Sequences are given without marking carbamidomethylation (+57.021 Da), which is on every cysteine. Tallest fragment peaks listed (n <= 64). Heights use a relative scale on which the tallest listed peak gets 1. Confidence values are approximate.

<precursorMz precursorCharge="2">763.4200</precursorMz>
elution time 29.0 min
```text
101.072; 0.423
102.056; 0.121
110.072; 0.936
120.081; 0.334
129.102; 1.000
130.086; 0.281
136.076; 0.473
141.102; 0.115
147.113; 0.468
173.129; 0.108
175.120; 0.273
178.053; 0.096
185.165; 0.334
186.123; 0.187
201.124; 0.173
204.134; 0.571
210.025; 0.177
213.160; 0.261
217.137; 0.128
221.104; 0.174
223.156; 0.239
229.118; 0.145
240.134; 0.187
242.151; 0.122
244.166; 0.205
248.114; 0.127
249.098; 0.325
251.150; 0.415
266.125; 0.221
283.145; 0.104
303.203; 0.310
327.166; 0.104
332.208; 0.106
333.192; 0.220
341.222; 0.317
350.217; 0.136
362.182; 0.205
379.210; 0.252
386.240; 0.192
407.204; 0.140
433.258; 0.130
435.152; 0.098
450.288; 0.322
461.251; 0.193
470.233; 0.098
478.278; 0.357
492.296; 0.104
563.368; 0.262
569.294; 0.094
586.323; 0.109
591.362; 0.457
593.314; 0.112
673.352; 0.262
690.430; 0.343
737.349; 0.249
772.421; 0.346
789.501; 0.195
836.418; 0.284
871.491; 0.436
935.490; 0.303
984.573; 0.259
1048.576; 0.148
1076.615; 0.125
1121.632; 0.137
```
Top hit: VLQHLVVSAEM(+15.99)VGK (high)
Modifications: oxidation on M11
Bonds covered: 10 of 13
Measured neutral mass: 1524.825 Da
Fragment matches: 101.072 (Q immonium), 102.056 (E immonium), 110.072 (H immonium), 129.102 (y1-H2O), 130.086 (y1-NH3), 147.113 (y1), 185.165 (a2), 186.123 (y2-H2O), 204.134 (y2), 213.160 (b2), 303.203 (y3), 341.222 (b3), 350.217 (int(HLV)), 379.210 (int(LQH)), 386.240 (y4-CH4SO), 435.152 (int(SAEM(+15.99))), 461.251 (b4-NH3), 478.278 (b4), 492.296 (int(LQHL)), 563.368 (a5), 586.323 (y6-CH4SO), 591.362 (b5), 593.314 (y11(2+)), 673.352 (y7-CH4SO), 690.430 (b6), 737.349 (y7), 772.421 (y8-CH4SO), 789.501 (b7), 836.418 (y8), 871.491 (y9-CH4SO), 935.490 (y9), 984.573 (y10-CH4SO), 1048.576 (y10), 1076.615 (b10), 1121.632 (y11-CH4SO)

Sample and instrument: Species: Homo sapiens. Sample details: material: ejaculated spermatozoa. The protease here was trypsin. Acquired with HCD fragmentation.